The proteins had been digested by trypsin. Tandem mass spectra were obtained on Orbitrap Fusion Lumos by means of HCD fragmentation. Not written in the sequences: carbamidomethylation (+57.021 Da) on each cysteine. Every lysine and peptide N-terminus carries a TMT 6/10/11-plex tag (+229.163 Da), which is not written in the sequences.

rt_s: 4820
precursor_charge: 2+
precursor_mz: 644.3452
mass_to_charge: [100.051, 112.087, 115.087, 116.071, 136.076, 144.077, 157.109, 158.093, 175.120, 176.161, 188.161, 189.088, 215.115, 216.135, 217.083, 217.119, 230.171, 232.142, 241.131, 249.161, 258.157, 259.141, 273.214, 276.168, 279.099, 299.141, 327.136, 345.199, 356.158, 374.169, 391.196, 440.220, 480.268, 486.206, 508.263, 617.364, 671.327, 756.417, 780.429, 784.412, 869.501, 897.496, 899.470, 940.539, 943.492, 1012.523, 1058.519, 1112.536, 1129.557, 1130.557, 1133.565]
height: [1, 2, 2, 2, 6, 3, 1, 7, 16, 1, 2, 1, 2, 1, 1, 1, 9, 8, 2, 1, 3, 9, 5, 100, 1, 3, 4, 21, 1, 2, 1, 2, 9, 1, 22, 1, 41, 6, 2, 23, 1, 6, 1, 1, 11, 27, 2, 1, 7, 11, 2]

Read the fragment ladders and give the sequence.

At charge 2+, a precursor m/z of 644.3452 gives a neutral mass of 1286.676 Da.

The y series is read from the C-terminus and starts from water plus a proton (19.018):
y1 175.120: +156.102 = R
y2 276.168: +101.048 = T
y3 391.196: +115.028 = D
y5 617.364: +226.168 = possibly L/I + L/I
y6 780.429: +163.065 = Y
y7 943.492: +163.063 = Y
Last y ion to MH+: 344.19 = D with the terminal +229.16

The b ladder begins at 1.007 (a proton) and is read from the N-terminus:
b1 345.199: +344.192 = D with the terminal +229.16
b2 508.263: +163.064 = Y
b3 671.327: +163.064 = Y
b4 784.412: +113.085 = L/I
b5 897.496: +113.084 = L/I
b6 1012.523: +115.027 = D
Gap from the last b ion to MH+ - H2O: 257.15 = a gap that fits R + T (order open)

Peptide: DYYIIDTR | calculated mass: 1286.671 Da. Note that the steps do not separate L from I.

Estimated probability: 99%
Annotated peaks:
- 175.120: y1
- 276.168: y2
- 391.196: y3
- 617.364: y5
- 780.429: y6
- 943.492: y7
- 345.199: b1
- 508.263: b2
- 671.327: b3
- 784.412: b4
- 897.496: b5
- 1012.523: b6
- 157.109: y1-H2O
- 158.093: y1-NH3
- 258.157: y2-H2O
- 259.141: y2-NH3
- 374.169: y3-NH3
- 480.268: a2
- 756.417: a4
- 869.501: a5
- 189.088: internal DT-CO
- 217.083: internal DT
- 299.141: internal YY-CO
- 327.136: internal YY
- 440.220: internal YYI
- 112.087: R-NH3 immonium
- 136.076: Y immonium
- 230.171: whole tag